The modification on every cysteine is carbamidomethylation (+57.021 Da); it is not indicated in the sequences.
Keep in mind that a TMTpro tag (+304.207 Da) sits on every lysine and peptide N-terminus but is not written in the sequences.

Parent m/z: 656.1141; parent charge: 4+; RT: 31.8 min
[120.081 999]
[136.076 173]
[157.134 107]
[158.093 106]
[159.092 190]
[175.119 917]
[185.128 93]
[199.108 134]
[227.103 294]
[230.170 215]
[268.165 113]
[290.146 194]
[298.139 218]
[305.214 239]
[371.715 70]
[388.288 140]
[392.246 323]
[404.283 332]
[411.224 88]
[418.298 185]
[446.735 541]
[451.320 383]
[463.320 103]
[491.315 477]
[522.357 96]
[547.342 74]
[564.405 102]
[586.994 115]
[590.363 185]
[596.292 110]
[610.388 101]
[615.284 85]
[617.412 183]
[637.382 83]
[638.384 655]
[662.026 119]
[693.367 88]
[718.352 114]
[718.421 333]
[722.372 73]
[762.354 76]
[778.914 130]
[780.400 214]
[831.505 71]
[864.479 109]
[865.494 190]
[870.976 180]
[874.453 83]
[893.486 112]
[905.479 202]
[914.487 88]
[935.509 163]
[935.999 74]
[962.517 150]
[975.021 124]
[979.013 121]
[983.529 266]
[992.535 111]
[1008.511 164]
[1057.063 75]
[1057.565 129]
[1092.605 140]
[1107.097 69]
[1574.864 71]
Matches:
1) SVFPEAIIIRPSDIFGREDR [highly likely]
Modified residues: only the fixed ones | Elemental formula: C112[13C]7H190N30[15N]2O34 | Precursor mass error: -0.9 ppm | Matched intensity: 62% | Species: Mus musculus | Measured neutral mass: 2620.427 Da | Residues whose order the peaks leave open: P4-E5, I7-R10, P11-D13, I14-E18
Fragment matches:
120.08 imm F
157.13 int. AI-CO
158.09 y1-NH3
175.12 y1
185.13 int. AI
199.11 int. PE-CO
227.10 int. PE
290.15 y2
298.14 int. PEA
305.21 cleaved tag
392.25 b1
411.22 int. PEAI
446.74 y7^2+
463.32 a2
491.32 b2
596.29 y10^2+
610.39 a3
615.28 y5-NH3
638.38 b3
662.03 y17^3+
722.37 y12-NH3^2+
762.35 y6-NH3
778.91 y13-NH3^2+
864.48 b5
865.49 b13^2+
870.98 y15-NH3^2+
874.45 y7-H2O
935.51 b6
983.53 y17-H2O^2+
992.54 y17^2+
1057.06 y18-H2O^2+
1057.57 y18-NH3^2+
1107.10 y19-NH3^2+

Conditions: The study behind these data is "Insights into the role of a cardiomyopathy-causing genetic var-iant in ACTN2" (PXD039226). Species sampled: Mus musculus. The sample: strain: C57BL/6J; material: embryonic heart ventricle; time: embryonic day 15.5; multiplexed genotypes: wild type and homozygous Actn2 p.Met228Thr (6 each). enzyme=trypsin. Spectra from Q Exactive HF.